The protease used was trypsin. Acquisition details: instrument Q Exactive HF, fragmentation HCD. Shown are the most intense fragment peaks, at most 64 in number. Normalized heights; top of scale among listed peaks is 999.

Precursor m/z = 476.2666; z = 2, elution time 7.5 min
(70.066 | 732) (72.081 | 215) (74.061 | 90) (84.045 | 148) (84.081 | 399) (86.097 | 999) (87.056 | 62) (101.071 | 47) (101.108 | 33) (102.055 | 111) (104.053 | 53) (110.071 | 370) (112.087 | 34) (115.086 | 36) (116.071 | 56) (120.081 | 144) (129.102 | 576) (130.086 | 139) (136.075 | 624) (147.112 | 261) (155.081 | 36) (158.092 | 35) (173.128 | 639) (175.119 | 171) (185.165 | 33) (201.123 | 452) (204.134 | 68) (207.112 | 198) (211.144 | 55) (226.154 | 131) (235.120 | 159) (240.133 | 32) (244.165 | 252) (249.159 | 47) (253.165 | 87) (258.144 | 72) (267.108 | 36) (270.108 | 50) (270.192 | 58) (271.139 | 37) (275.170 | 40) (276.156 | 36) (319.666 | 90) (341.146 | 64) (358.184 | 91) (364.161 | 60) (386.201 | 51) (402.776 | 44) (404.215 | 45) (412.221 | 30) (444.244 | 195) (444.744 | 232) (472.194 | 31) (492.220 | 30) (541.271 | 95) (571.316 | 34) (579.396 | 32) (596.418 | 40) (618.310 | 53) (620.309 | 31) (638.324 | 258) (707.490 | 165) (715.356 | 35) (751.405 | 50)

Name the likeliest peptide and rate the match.
SLLPHEQK, probability 0.99

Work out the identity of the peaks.
70.07 is immonium P | 84.05 is immonium E-H2O | 84.08 is immonium K-NH3 | 86.10 is immonium L/I | 101.07 is immonium Q | 101.11 is immonium K | 102.06 is immonium E | 110.07 is immonium H | 129.10 is y1-H2O | 130.09 is y1-NH3 | 147.11 is y1 | 173.13 is a2 | 201.12 is b2 | 211.14 is int(LP) | 235.12 is int(PH) | 258.14 is y2-NH3 | 267.11 is int(HE) | 271.14 is y4 2+ | 275.17 is y2 | 319.67 is y5 2+ | 364.16 is int(PHE) | 386.20 is y3-H2O | 404.22 is y3 | 492.22 is int(PHEQ) | 541.27 is y4 | 620.31 is y5-H2O | 638.32 is y5 | 751.41 is y6